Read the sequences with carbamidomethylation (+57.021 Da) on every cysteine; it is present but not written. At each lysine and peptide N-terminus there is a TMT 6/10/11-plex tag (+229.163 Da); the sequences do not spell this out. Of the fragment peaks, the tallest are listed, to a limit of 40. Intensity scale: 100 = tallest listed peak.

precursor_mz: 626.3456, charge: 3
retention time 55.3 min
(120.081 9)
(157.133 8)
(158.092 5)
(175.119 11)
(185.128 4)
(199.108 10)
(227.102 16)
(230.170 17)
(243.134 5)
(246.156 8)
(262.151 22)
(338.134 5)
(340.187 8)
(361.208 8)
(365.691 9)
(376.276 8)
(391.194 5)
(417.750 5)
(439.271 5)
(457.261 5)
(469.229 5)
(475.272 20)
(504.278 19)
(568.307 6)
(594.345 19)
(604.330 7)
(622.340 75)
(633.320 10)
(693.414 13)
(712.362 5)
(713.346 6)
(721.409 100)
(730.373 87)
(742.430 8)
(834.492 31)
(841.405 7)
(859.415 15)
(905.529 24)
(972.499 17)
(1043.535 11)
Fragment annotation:
175.119  y1 +R
262.151  y2 +S
391.194  y3 +E
504.278  y4 +L
633.320  y5 +E
730.373  y6 +P
365.691  y6^2+
859.415  y7 +E
972.499  y8 +L
1043.535  y9 +A
475.272  b3 +ASS
622.340  b4 +F
721.409  b5 +V
834.492  b6 +L
905.529  b7 +A
158.092  y1-NH3
712.362  y6-H2O
713.346  y6-NH3
841.405  y7-H2O
457.261  b3-H2O
604.330  b4-H2O
594.345  a4
693.414  a5
157.133  int(LA-CO)
185.128  int(LA)
199.108  int(EP-CO)
227.102  int(EP)
243.134  int(LE)
340.187  int(LEP)
469.229  int(LEPE)
120.081  imm F
230.170  tag ion
Likeliest peptide: ASSFVLALEPELESR (very strong)
Bond coverage: 12 of 14 | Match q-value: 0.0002 | From protein: Dolichyl-diphosphooligosaccharide--protein glycosyltransferase subunit 1 (Rpn1, P07153) | Residues: 64-78 | Precursor neutral mass: 1876.015 Da | Order not fixed by the main ion series: A1-S3

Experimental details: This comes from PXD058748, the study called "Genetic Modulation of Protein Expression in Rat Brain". The sample was sourced from Rattus norvegicus. Conditions of this sample: material: whole brain. The digestion used trypsin. The mass spectrometer used was Orbitrap Fusion, with HCD as the fragmentation method.